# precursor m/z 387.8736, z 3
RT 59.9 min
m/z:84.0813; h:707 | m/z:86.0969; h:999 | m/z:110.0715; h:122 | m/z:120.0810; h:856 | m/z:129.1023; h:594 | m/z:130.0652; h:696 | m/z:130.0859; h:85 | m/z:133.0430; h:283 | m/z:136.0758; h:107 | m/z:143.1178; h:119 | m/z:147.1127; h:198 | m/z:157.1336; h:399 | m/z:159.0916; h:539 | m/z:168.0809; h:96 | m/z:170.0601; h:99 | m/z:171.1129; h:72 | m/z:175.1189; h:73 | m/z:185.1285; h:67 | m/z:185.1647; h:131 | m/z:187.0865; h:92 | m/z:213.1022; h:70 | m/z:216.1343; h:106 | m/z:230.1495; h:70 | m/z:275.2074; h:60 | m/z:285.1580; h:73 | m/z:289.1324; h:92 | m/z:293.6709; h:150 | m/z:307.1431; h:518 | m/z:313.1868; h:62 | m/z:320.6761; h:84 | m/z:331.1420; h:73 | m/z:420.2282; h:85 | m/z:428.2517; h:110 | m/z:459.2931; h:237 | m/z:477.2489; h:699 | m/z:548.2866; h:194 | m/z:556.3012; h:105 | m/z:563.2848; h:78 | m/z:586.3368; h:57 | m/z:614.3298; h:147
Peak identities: 147.1127: y1, 307.1431: y2, 420.2282: y3, 477.2489: y4, 548.2866: y5, 428.2517: b4, 614.3298: b5, 129.1023: y1-18, 130.0859: y1-17, 289.1324: y2-18, 586.3368: a5, 331.1420: internal GLC[Carbamidomethyl], 84.0813: imm(K-17), 86.0969: imm(L/I), 133.0430: imm(C(cam)), 159.0916: imm(W)
Assignment: KLGEWAGLC[Carbamidomethyl]K
How sure: 0.99
Mods: carbamidomethylation on C9 | Chemical formula: C52H84N14O14S | Calculated mass: 1160.6012 Da | Precursor error: -1.9 ppm | Matched intensity: 57% | Bond coverage: 6 of 9 | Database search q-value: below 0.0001 | Protein's organism: Nematostella vectensis | Observed mass: 1160.599 Da | Order not shown by the fragments: K1-E4

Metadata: The sample was prepared from Nematostella vectensis. Protease used: trypsin. Instrument: Q Exactive, HCD.